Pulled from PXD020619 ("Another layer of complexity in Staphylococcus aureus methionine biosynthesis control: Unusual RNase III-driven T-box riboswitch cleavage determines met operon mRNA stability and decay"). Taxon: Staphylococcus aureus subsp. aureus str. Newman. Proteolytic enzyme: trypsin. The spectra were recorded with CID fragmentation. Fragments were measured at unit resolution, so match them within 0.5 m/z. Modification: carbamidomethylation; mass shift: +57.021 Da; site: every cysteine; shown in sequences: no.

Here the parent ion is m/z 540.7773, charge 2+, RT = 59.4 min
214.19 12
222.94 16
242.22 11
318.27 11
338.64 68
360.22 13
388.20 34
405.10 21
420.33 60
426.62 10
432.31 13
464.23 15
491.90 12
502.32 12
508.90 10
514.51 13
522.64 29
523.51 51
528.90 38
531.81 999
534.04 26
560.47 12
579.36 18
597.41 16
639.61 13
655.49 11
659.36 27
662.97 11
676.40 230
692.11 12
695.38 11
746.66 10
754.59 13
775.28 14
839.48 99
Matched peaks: y6 = 676.40 | y6^2+ = 338.64 | y7 +Y = 839.48 | y7^2+ = 420.33 | y6-NH3 = 659.36 | b3-NH3 = 388.20 | precursor-H2O^2+ = 531.81
Peptide call: QIYPFNGNK
Certainty: 99%
Modifications: none; Theoretical neutral mass: 1079.5400 Da; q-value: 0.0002; Protein's organism: Staphylococcus aureus; Precursor neutral mass: 1079.540 Da; Residues whose order the peaks leave open: Q1-I2, P4-K9